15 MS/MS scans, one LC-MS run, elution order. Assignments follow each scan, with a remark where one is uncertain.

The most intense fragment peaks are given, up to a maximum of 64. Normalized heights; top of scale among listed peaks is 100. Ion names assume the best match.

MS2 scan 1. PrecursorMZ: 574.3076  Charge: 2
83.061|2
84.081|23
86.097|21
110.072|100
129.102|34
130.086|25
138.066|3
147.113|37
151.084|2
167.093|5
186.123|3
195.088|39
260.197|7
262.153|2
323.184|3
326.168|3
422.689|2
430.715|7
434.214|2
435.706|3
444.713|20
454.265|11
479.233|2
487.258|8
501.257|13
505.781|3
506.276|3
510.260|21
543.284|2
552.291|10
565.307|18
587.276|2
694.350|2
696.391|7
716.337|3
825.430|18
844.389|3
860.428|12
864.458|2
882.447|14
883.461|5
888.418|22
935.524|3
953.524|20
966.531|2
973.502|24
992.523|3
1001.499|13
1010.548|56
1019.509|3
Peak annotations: 110.072 imm. H, 1010.548 y9, 195.088 b2, 147.113 y1, 129.102 y1-H2O, 130.086 y1-NH3, 973.502 a9, 84.081 imm. K-NH3, 888.418 b8, 86.097 imm. L/I, 444.713 b8(2+), 953.524 y8, 825.430 y7, 565.307 b5, 1001.499 b9, 501.257 b9(2+), 860.428 a8, 260.197 y2, 696.391 y6, 167.093 a2, 716.337 b6, 505.781 y9(2+), 435.706 b8-H2O(2+), 323.184 b3, 935.524 y8-H2O, 186.123 int. GK, 434.214 b4-H2O
Call: HGKEIETAIK with a sodium ion in place of a proton (+21.982 Da) (unlocalised)
ID confidence: highly likely
Not ruled out: none

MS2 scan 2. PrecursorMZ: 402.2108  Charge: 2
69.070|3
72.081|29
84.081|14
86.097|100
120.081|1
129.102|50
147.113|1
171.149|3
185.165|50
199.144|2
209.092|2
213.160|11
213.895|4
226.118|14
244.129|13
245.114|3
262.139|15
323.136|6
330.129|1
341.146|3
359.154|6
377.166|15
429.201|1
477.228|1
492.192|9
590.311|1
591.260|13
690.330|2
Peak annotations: 129.102 y1-H2O, 262.139 y2, 84.081 imm. K-NH3, 244.129 y2-H2O, 245.114 y2-NH3, 147.113 y1
Call: KPM(ox)PADK via the M+1 peak
ID confidence: about even
Not ruled out: EEAVLDK (less likely)

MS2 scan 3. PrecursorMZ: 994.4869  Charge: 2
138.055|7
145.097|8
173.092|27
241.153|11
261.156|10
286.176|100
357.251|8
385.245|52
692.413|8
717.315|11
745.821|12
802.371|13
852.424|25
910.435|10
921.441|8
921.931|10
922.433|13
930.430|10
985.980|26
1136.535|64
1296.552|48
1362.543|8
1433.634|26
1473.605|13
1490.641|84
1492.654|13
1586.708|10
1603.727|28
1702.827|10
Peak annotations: 286.176 b3, 1490.641 y14, 1136.535 y11, 385.245 b4, 1296.552 y12, 1603.727 y15, 173.092 b2, 1433.634 y13, 985.980 precursor-NH3(2+), 852.424 b8, 1473.605 y14-NH3, 802.371 y15(2+), 745.821 y14(2+), 717.315 y13(2+), 261.156 y2, 1702.827 y16, 1586.708 y15-NH3, 357.251 a4, 921.441 b18(2+), 692.413 b7, 145.097 a2
Call: TAIVIGHC(cam)PEGGQQGSLNK, carrying a sodium ion in place of a proton (+21.982 Da) at an undetermined site
ID confidence: highly likely
Not ruled out: none

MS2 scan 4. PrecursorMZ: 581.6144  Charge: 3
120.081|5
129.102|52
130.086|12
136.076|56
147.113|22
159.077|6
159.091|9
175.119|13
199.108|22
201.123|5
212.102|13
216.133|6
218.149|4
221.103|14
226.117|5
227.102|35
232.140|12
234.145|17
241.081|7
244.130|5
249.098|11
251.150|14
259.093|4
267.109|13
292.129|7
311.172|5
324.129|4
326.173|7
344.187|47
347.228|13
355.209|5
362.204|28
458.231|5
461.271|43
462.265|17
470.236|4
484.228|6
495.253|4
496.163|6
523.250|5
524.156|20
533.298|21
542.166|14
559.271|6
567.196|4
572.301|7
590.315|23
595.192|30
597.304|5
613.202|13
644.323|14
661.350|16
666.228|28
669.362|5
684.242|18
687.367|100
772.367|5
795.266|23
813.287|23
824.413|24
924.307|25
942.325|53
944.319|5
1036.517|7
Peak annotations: 136.076 imm. Y, 129.102 y1-H2O, 824.413 y7, 147.113 y1, 533.298 y5, 234.145 y2, 661.350 y6, 644.323 y6-NH3, 347.228 y3, 130.086 y1-NH3, 216.133 y2-H2O, 772.367 b8-H2O
Call: MDKSAVGTEYQADLSK
ID confidence: highly likely
Not ruled out: none

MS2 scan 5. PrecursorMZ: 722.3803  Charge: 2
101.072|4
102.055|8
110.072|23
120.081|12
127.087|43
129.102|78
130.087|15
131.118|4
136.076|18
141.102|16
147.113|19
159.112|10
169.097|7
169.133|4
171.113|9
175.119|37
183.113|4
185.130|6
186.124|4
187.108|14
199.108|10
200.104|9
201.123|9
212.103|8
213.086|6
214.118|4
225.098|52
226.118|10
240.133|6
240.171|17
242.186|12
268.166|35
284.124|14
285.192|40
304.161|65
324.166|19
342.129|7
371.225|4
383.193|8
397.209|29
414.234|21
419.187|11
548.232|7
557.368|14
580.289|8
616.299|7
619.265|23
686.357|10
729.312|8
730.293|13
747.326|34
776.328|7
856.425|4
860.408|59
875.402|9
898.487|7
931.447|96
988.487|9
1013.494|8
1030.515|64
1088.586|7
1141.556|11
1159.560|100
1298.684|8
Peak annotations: 1159.560 y10, 931.447 y8, 304.161 y2, 1030.515 y9, 860.408 y7, 285.192 b2, 175.119 y1, 268.166 b2-NH3, 747.326 y6, 397.209 b3-NH3, 619.265 y5, 414.234 b3, 730.293 y6-NH3, 419.187 y3, 1141.556 y10-H2O, 171.113 int. VA, 200.104 int. QA, 729.312 y6-H2O, 1013.494 y9-NH3, 102.055 imm. E, 548.232 y4, 185.130 int. AL, 101.072 imm. Q
Call: LK(carb)EVALQAEDER
ID confidence: highly likely
Not ruled out: none

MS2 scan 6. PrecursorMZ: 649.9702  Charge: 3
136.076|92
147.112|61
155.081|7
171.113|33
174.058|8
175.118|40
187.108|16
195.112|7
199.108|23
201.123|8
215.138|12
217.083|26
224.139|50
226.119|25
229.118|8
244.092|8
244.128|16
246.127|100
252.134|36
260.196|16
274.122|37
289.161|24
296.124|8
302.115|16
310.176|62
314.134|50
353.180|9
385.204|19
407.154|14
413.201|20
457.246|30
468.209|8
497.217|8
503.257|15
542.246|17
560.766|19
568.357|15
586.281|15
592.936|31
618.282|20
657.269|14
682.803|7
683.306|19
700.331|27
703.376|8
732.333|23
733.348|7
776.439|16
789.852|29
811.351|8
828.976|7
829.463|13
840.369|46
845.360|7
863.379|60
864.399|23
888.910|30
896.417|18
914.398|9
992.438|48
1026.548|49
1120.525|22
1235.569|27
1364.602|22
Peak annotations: 136.076 imm. Y, 310.176 y2, 147.112 y1, 863.379 y6, 314.134 int. PTD, 992.438 y7, 840.369 y13(2+), 252.134 b2-NH3, 171.113 int. PT-CO, 592.936 y14(3+), 888.910 y14(2+), 457.246 y3, 789.852 y12(2+), 1235.569 y9, 700.331 y5, 217.083 int. TD, 199.108 int. PT, 732.333 y11(2+), 1364.602 y10, 1120.525 y8, 618.282 y9(2+), 413.201 int. PTDV, 683.306 y5-NH3, 560.766 y8(2+), 542.246 int. PTDVE, 244.128 int. DK, 586.281 y4, 407.154 int. EYN, 657.269 int. PTDVED, 353.180 b3-NH3, 468.209 b4-NH3, 296.124 int. PTD-H2O, 201.123 int. VE-CO, 229.118 int. VE, 244.092 int. NE, 811.351 b7-NH3, 682.803 y10(2+)
Call: K(carb)PTDVEDKEYNEFYK
ID confidence: more likely than not
Not ruled out: (carb)-KPTDVEDKEYNEFYK (less likely)

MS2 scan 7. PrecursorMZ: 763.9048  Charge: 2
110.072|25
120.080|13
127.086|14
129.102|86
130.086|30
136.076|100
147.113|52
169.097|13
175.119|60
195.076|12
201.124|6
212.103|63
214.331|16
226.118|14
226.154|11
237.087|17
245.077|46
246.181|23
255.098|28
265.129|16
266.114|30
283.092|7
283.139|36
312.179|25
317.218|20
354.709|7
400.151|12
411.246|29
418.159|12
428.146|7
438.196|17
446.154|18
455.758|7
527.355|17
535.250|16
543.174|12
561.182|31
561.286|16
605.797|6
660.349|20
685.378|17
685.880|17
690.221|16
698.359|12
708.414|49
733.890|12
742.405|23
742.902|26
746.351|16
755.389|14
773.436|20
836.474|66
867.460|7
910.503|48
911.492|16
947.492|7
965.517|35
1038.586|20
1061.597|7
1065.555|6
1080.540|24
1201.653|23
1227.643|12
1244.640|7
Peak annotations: 136.076 imm. Y, 129.102 y1-H2O, 212.103 b2, 147.113 y1, 910.503 y8, 283.139 b3, 130.086 y1-NH3, 266.114 b3-NH3, 110.072 imm. H, 246.181 y2, 660.349 y6, 773.436 y7, 317.218 y3, 265.129 b3-H2O, 561.286 y5, 755.389 precursor-NH3(2+), 698.359 y12-NH3(2+), 1227.643 y10-NH3, 195.076 b2-NH3, 455.758 y8(2+), 1244.640 y10, 867.460 b7, 605.797 b10(2+)
Call: NPAYK(carb)HLVEDAVK
ID confidence: more likely than not
Not ruled out: none

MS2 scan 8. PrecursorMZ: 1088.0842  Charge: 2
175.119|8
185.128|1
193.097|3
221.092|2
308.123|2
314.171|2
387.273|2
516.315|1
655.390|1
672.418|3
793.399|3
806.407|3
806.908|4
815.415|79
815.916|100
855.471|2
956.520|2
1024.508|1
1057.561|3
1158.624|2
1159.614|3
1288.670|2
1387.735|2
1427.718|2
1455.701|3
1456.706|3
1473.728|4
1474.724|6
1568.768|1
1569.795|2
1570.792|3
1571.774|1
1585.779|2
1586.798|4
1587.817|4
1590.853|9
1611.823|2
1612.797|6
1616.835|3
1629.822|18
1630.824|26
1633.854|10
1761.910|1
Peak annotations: 1159.614 y10, 314.171 b3, 1288.670 y11, 1387.735 y12, 185.128 b2, 1761.910 y16
Call: LAEVSSSLVEEEEKAKQLGK via the M+1 peak
ID confidence: highly likely
Not ruled out: none

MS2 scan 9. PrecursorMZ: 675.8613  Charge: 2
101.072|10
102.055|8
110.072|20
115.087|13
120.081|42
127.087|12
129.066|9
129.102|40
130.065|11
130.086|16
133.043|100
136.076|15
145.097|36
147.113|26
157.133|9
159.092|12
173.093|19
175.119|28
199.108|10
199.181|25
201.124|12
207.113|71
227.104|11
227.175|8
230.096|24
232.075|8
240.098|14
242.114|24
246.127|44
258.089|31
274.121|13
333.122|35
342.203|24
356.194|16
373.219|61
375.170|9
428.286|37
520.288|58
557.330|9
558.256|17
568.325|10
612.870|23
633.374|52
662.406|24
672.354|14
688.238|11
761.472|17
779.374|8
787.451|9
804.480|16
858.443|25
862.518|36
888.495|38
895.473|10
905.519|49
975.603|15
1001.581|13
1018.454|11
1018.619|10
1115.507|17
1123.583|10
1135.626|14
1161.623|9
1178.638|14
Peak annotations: 133.043 imm. C(cam), 373.219 y3, 520.288 y4, 633.374 y5, 905.519 y7, 120.081 imm. F, 888.495 y7-NH3, 145.097 a2, 333.122 b3, 175.119 y1, 173.093 b2, 356.194 y3-NH3, 804.480 y6, 1178.638 y9, 1001.581 y8-NH3, 787.451 y6-NH3, 375.170 int. C(cam)IT, 1161.623 y9-NH3
Call: TAC(cam)ITK(carb)LFPTR
ID confidence: highly likely
Not ruled out: none

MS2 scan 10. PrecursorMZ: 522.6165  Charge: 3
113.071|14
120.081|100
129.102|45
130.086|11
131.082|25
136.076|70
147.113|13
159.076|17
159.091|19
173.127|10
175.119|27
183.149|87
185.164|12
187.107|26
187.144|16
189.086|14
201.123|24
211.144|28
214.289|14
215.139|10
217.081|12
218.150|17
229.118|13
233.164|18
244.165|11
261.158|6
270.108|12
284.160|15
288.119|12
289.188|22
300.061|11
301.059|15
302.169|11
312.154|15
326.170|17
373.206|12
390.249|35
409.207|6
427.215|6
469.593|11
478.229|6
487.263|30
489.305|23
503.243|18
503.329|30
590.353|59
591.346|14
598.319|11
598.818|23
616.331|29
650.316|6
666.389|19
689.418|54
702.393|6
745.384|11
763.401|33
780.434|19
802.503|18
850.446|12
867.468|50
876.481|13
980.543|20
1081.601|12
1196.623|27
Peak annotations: 136.076 imm. Y, 867.468 y7, 390.249 y3, 763.401 y6-NH3, 503.329 y4, 175.119 y1, 1196.623 y10, 131.082 a2, 598.818 y10(2+), 980.543 y8, 666.389 y5, 780.434 y6, 326.170 int. PID, 159.076 b2, 284.160 int. TLS-H2O, 850.446 y7-NH3, 1081.601 y9, 469.593 y12(3+), 302.169 int. TLS, 427.215 int. TPID, 478.229 int. LSNY
Call: GTPIDTLSNYLSKR via the M+1 peak
ID confidence: almost certain
Not ruled out: none

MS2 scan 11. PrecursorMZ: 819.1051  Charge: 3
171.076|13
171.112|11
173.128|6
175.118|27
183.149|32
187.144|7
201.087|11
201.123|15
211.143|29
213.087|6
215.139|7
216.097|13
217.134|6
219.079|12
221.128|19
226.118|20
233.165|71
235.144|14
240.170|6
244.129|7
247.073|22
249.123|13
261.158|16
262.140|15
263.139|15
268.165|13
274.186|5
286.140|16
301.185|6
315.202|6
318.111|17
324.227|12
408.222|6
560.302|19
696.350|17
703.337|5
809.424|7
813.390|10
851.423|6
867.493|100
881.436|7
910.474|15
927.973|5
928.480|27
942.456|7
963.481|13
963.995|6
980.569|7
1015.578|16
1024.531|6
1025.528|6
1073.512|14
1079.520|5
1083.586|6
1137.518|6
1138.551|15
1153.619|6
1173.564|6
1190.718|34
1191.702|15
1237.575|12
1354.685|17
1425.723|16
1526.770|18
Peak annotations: 233.165 a2, 928.480 y17(2+) M+1, 1526.770 y14, 1354.685 y12, 696.350 y6, 261.158 b2, 1425.723 y13, 262.140 y2, 910.474 y8, 963.481 y18(2+), 268.165 int. IGP, 809.424 y7, 244.129 y2-H2O, 1153.619 y22(2+), 1025.528 y9 M+1, 1024.531 y9, 927.973 y17(2+)
Call: FIGPLANTITASDKNTIFSSIDK via the M+2 peak
ID confidence: almost certain
Not ruled out: none

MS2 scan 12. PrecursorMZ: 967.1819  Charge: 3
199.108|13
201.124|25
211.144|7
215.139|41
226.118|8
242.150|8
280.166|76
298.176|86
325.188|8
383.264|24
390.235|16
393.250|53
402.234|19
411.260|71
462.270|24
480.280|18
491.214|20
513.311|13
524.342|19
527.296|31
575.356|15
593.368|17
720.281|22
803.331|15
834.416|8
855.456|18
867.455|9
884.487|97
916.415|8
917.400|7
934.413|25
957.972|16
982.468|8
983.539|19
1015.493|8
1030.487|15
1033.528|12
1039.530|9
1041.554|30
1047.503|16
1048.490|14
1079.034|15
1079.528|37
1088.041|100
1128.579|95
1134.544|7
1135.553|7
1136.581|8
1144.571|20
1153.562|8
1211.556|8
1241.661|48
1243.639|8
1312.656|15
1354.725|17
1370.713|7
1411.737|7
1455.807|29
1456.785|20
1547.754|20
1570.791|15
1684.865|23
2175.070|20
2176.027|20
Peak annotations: 1088.041 y18(2+), 1128.579 y9, 298.176 b3, 280.166 b3-H2O, 411.260 int. LPVT, 1241.661 y10, 215.139 int. TI, 1079.528 y18-NH3(2+), 527.296 y4, 1041.554 y8, 1455.807 y12, 201.124 b2, 1684.865 y14, 720.281 int. PTYEND, 1144.571 y19(2+), 491.214 int. PTYE, 2175.070 y18, 524.342 int. PVTII, 480.280 b5-H2O, 855.456 y7, 593.368 b6-H2O, 1354.725 y11, 390.235 y3, 1079.034 y18-H2O(2+), 199.108 int. PT, 1039.530 y17(2+), 834.416 y14-NH3(2+), 211.144 int. LP
Call: SLPVTIIPTYENDTLISWNTLHKDK via the M+1 peak
ID confidence: almost certain
Not ruled out: none

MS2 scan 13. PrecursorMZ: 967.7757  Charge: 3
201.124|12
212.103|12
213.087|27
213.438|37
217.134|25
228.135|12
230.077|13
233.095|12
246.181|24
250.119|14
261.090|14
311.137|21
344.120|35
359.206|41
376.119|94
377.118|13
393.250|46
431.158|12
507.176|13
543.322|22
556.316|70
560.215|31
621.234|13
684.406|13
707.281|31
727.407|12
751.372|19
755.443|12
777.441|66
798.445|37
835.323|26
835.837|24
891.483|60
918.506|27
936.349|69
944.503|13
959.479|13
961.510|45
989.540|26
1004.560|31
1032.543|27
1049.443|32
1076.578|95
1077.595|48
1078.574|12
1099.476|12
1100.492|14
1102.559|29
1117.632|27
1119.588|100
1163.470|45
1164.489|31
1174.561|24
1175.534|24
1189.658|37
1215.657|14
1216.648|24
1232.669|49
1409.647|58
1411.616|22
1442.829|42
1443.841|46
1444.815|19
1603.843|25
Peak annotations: 1119.588 y9, 556.316 y4, 936.349 b9, 1232.669 y10, 393.250 y3, 961.510 y7, 1163.470 b11, 798.445 y6, 344.120 int. NGGD, 1049.443 b10, 1164.489 b22-H2O(2+), 560.215 b5, 707.281 b6, 1102.559 y9-NH3, 1032.543 y8, 835.323 b16(2+), 246.181 y2, 1215.657 y10-NH3, 230.077 int. GGD, 944.503 y7-NH3, 1099.476 b11-CH4SO, 727.407 y5
Call: TSHSM(ox)FGGDLNGGDNYLSAYAK(carb)YFVK
ID confidence: highly likely
Not ruled out: none

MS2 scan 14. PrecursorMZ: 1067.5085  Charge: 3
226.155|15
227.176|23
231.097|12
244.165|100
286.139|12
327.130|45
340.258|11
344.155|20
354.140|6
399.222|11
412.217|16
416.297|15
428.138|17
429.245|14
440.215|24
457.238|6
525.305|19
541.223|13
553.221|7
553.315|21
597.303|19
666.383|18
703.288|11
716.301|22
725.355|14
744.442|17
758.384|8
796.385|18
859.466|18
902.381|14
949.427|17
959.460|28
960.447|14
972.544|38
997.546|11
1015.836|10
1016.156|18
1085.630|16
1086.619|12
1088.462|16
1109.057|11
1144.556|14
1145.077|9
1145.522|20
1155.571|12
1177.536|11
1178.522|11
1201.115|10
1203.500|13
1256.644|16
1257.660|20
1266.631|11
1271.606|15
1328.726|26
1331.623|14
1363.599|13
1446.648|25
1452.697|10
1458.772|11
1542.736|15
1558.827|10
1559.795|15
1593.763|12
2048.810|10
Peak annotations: 972.544 y8, 1328.726 y11, 1446.648 b24-H2O(2+), 859.466 y7, 744.442 y6, 949.427 b7, 1085.630 y9, 1542.736 y25(2+), 416.297 y3, 1363.599 b11, 703.288 b5, 1558.827 y13, 457.238 int. NVDK
Call: IEC(cam)HYFVNGGWFETEGWILDNVDKIR via the M+3 peak
ID confidence: about even
Not ruled out: IEC(cam)HYFVN(deam)GGWFETEGWILDNVDKIR via the M+2 peak (less likely)

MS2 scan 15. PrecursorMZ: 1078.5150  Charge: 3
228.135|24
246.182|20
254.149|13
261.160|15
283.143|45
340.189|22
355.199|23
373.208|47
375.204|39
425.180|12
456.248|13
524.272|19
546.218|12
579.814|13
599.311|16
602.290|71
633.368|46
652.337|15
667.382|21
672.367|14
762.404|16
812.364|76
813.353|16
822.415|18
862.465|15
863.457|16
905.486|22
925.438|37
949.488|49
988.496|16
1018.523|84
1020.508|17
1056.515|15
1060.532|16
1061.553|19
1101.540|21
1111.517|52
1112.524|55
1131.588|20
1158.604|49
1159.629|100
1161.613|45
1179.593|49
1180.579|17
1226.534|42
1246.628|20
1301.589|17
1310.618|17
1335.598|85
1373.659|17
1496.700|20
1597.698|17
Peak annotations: 812.364 y6, 1112.524 y9 M+1, 1111.517 y9, 1179.593 b11-NH3, 373.208 b4, 1226.534 y10, 925.438 y7, 355.199 b4-H2O, 340.189 int. PLE, 246.182 y2, 524.272 y4, 1056.515 precursor-CH4SO(3+), 652.337 y5, 672.367 b6
Call: ITSAIWGPLEQYIVTGM(ox)EDGEIC(cam)QYDVK via the M+2 peak
ID confidence: highly likely
Not ruled out: none

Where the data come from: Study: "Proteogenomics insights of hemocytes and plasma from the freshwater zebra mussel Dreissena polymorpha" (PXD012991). Sample origin: Dreissena polymorpha. The proteins were cleaved with trypsin. These spectra were measured on Q Exactive.